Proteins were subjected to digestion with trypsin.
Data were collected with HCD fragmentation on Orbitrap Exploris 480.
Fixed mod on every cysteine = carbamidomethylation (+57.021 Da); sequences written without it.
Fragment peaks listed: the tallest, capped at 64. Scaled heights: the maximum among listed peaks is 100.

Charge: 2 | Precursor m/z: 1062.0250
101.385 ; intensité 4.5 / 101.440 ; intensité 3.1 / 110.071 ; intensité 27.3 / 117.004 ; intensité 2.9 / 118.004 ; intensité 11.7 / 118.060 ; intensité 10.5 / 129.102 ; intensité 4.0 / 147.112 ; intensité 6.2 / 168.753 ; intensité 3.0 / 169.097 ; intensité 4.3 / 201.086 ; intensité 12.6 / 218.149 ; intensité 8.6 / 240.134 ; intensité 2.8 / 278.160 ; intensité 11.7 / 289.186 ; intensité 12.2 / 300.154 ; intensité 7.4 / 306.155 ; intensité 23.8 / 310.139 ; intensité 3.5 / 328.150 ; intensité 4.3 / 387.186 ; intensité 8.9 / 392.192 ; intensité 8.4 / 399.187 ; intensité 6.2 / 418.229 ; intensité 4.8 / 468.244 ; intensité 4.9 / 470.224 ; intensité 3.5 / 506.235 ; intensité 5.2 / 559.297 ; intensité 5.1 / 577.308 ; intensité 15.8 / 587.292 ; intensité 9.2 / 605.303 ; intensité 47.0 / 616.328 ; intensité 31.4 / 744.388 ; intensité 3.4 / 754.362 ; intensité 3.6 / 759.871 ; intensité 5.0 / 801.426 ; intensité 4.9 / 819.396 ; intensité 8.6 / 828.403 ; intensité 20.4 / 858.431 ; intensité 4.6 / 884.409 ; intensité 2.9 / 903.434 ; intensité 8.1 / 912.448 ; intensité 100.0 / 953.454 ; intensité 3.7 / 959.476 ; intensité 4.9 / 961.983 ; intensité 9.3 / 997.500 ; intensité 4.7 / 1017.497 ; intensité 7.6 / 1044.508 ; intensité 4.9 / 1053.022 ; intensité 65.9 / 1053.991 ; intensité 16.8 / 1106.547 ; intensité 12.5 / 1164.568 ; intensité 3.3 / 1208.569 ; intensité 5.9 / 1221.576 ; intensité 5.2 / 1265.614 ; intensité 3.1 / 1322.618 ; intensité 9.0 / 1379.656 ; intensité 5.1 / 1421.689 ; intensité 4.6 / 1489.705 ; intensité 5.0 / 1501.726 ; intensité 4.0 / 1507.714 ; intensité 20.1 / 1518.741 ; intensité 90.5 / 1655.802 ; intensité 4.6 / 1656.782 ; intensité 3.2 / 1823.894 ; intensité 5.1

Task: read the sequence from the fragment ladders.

The precursor's neutral mass is 2122.035 Da, given m/z 1062.0250 and charge 2+.

In the y series, reading runs from the C-terminus and begins at water plus a proton (19.018):
y1 147.112: +128.094 = K
y2 218.149: +71.037 = A
y3 289.186: +71.037 = A
y4 418.229: +129.043 = E
y6 616.328: +198.099 = possibly P + T
y7 744.388: +128.060 = Q
y8 858.431: +114.043 = N
y9 959.476: +101.045 = T
y10 1106.547: +147.071 = F
y11 1221.576: +115.029 = D
y12 1322.618: +101.042 = T
y13 1421.689: +99.071 = V
y14 1518.741: +97.052 = P
y15 1655.802: +137.061 = H
y17 1823.894: +168.092 = possibly A + P
From the final y ion to the full peptide (MH+): 299.15 = possibly L/I + W

b series, N-terminal residue first, counted from a proton (1.007):
b2 201.086: +200.079 = possibly A + E
b3 300.154: +99.068 = V
b5 468.244: +168.090 = possibly A + P
b6 605.303: +137.059 = H
b8 801.426: +196.123 = possibly P + V
b10 1017.497: +216.071 = possibly D + T, or E + S
b11 1164.568: +147.071 = F
b12 1265.614: +101.046 = T
b13 1379.656: +114.042 = N
b14 1507.714: +128.058 = Q

These steps get as far as <200.079>V<168.090>HPVTDFTNQ<198.099>EAAK, leaving the gaps open.

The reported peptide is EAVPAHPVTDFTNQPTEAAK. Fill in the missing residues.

Gap 200.079 -> EA (200.080)
Gap 168.090 -> PA (168.090)
Gap 198.099 -> PT (198.100)
The peptide's calculated mass is 2122.033 Da.

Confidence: near certain
Peak identities: 110.07 (immonium H), 129.10 (y1-H2O), 147.11 (y1), 169.10 (internal PA), 201.09 (b2), 218.15 (y2), 289.19 (y3), 300.15 (b3), 306.16 (internal PAH), 310.14 (internal PTE-H2O), 328.15 (internal PTE), 399.19 (internal PTEA), 418.23 (y4), 468.24 (b5), 470.22 (internal PTEAA), 577.31 (a6), 587.29 (b6-H2O), 605.30 (b6), 616.33 (y6), 744.39 (y7), 754.36 (b14^2), 759.87 (y14^2), 801.43 (b8), 819.40 (y15-H2O^2), 828.40 (y15^2), 858.43 (y8), 912.45 (y17^2), 953.45 (b18^2), 959.48 (y9), 961.98 (y18^2), 997.50 (y19^2), 1017.50 (b10), 1053.02 (precursor-H2O^2), 1106.55 (y10), 1164.57 (b11), 1221.58 (y11), 1265.61 (b12), 1322.62 (y12), 1379.66 (b13), 1421.69 (y13), 1489.71 (b14-H2O), 1501.73 (y14-NH3), 1507.71 (b14), 1518.74 (y14), 1655.80 (y15), 1823.89 (y17)